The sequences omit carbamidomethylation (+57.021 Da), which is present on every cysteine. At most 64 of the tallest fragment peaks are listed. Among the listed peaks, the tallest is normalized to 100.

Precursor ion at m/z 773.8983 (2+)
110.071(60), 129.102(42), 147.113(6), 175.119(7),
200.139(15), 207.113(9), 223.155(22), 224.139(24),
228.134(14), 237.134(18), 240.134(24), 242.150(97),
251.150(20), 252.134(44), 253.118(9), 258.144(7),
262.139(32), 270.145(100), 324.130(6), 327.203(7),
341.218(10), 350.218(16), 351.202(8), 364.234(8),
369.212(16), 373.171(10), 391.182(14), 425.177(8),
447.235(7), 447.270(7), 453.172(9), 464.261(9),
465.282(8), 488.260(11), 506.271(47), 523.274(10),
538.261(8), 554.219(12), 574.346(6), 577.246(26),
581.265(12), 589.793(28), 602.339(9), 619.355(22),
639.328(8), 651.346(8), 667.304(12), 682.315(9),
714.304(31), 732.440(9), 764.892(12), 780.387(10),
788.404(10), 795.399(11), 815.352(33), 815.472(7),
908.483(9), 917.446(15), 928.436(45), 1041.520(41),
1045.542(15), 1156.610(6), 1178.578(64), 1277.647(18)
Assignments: 262.139 y2 +KD, 391.182 y3 +E, 577.246 y5 +GE, 714.304 y6 +H, 815.352 y7 +T, 928.436 y8 +I, 1041.520 y9 +I, 1178.578 y10 +H, 589.793 y10^2, 1277.647 y11 +V, 639.328 y11^2, 270.145 b2 +[Acetyl]-NL, 369.212 b3 +V, 506.271 b4 +H, 619.355 b5 +I, 732.440 b6 +I, 1156.610 b10, 373.171 y3-H2O, 252.134 b2-H2O, 253.118 b2-NH3, 351.202 b3-H2O, 488.260 b4-H2O, 815.472 b7-H2O, 242.150 a2, 341.218 a3, 764.892 parent-H2O^2, 223.155 internal-HI-CO, 237.134 internal-VH, 240.134 internal-EK-H2O, 251.150 internal-HI, 258.144 internal-EK, 324.130 internal-HGE, 350.218 internal-LVH, 364.234 internal-HII, 425.177 internal-THGE, 453.172 internal-HGEE, 465.282 internal-HIIT, 110.071 immonium H
Proposed sequence: [Acetyl]-NLVHIITHGEEKD, 0.99
PTMs: acetylation on the N-terminus
Molecular formula: C67H107N19O23
Monoisotopic mass: 1545.7787 Da
Explained intensity: 76%
Protein: Myosin regulatory light chain 2, ventricular/cardiac muscle isoform (MYL2, P10916)
Location: 154-166
Protein's organism: Homo sapiens
Measured neutral mass: 1545.782 Da

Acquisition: The sample was sourced from Homo sapiens. Experimental condition: clinical group: histologically normal; time: adult; material: heart; extract: SDS-PAGE gel protein fractionation; method: gel fractionation, LTQ Orbitrap Elite; fraction: 18. Spectra were acquired by HCD fragmentation.